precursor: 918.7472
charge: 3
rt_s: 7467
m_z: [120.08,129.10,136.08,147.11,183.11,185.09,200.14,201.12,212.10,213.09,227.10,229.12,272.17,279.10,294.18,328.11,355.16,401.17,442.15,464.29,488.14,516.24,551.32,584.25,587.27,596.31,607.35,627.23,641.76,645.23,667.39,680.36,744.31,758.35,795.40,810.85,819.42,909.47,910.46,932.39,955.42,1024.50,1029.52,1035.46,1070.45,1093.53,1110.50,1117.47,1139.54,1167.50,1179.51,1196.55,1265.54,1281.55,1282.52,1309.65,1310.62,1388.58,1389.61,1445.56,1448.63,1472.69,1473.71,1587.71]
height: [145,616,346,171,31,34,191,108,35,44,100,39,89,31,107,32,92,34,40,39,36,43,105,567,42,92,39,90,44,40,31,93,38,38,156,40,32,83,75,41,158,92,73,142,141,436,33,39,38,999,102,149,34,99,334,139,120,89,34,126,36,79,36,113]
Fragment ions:
147.11 y_1 +K
294.18 y_2 +F
464.29 y_4 +GL
551.32 y_5 +S
680.36 y_6 +E
795.40 y_7 +D
955.42 y_8 +C[+57.0215]
1070.45 y_9 +D
1167.50 y_10 +P
584.25 y_10^2
1282.52 y_11 +D
641.76 y_11^2
1445.56 y_12 +Y
200.14 b_2 +AK
667.39 b_7
910.46 b_9 +QN[+0.9840]
1024.50 b_10 +N
1139.54 b_11 +D
1196.55 b_12 +G
1309.65 b_13 +L
1472.69 b_14 +Y
1587.71 b_15 +D
129.10 y_1-H2O
183.11 b_2-NH3
1179.51 b_12-NH3
185.09 int(DP-CO)
213.09 int(DP)
227.10 int(PE)
279.10 int(YD)
328.11 int(DPD)
355.16 int(PEGA)
488.14 int(DPDC[+57.0215])
596.31 int(PEGALQ)
120.08 immonium F
136.08 immonium Y
Proposed peptide: AKPEGALQN[+0.9840]NDGLYDPDC[+57.0215]DESGLFK - 50%; alternatively AKPEGALQ[+0.9840]NNDGLYDPDC[+57.0215]DESGLFK - 25%; alternatively AKPEGALQNN[+0.9840]DGLYDPDC[+57.0215]DESGLFK - 25%
Positional isomers that this scan does not fully resolve.
Organism: Homo sapiens | Observed mass: 2753.220 Da

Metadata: Species sampled: Homo sapiens. The sample: strain: MCF7; material: cell line. The protease used was trypsin. Fragmentation by HCD.